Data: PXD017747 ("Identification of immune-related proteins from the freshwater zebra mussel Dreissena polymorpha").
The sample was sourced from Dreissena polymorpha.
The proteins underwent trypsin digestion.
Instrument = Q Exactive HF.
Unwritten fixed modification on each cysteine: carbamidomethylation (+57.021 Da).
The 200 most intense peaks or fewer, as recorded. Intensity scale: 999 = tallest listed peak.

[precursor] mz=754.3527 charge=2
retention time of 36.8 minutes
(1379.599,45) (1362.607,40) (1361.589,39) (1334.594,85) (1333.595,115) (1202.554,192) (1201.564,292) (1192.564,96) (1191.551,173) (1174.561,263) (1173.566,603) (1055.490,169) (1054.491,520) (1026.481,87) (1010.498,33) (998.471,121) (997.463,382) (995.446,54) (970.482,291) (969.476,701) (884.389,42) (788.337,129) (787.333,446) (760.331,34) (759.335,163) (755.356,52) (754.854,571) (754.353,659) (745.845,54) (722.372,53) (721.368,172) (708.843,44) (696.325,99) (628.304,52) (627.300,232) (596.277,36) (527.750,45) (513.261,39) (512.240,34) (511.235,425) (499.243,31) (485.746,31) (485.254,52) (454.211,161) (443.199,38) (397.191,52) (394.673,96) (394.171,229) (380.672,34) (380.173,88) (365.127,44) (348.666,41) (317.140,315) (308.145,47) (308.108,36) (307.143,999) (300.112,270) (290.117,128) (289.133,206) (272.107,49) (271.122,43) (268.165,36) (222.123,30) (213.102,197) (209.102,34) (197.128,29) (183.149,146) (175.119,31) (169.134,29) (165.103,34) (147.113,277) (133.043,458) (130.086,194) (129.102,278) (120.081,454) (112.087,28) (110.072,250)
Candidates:
  CRPVNCPIGFCK (secure)
Monoisotopic mass: 1506.6894 Da
Mass error: +1.0 ppm
Share of listed intensity explained: 87%
Bond coverage: 9 of 11
Precursor neutral mass: 1506.691 Da
Fragment ions:
112.087  Imm-R-NH3
120.081  Imm-F
129.102  y_1-H2O
130.086  y_1-NH3
133.043  a_1
147.113  y_1
169.134  PV-CO internal
197.128  PV internal
268.165  PIG internal
289.133  y_2-H2O
290.117  y_2-NH3
300.112  b_2-NH3
307.143  y_2
308.108  FC internal
308.145  y_2 isotope
317.140  b_2
365.127  GFC internal
394.171  b_6++
394.673  b_6++ isotope
454.211  y_3
499.243  b_8++
511.235  y_4
512.240  y_4 isotope
513.261  b_4
527.750  b_9++
596.277  y_10++
627.300  b_5
628.304  b_5 isotope
721.368  y_6
722.372  y_6 isotope
745.845  prec-NH3++
754.353  prec++
754.854  prec++ isotope
755.356  prec++ 2nd isotope
759.335  a_6
787.333  b_6
788.337  b_6 isotope
884.389  b_7
969.476  a_8
970.482  a_8 isotope
995.446  y_8
997.463  b_8
998.471  b_8 isotope
1054.491  b_9
1055.490  b_9 isotope
1173.566  a_10
1174.561  a_10 isotope
1191.551  y_10
1192.564  y_10 isotope
1201.564  b_10
1333.595  a_11
1334.594  a_11 isotope
1361.589  b_11